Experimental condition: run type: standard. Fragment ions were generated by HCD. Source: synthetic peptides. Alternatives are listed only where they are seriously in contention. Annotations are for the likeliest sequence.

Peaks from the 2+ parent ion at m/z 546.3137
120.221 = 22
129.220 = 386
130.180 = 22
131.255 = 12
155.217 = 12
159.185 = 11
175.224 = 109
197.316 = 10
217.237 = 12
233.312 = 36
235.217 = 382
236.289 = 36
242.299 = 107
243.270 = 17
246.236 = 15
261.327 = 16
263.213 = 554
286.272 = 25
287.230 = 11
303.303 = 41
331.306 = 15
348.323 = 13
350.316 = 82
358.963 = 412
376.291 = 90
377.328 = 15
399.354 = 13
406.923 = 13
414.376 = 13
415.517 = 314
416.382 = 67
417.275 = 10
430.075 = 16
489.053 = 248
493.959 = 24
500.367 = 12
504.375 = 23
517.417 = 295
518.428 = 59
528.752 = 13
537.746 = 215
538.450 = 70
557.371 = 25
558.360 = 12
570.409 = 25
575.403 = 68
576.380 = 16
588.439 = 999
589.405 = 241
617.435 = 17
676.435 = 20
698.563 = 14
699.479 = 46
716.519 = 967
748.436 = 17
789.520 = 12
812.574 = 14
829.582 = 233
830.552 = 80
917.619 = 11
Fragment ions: nothing assigned
Rank 1: DFIKATLQR (confidence 0.60)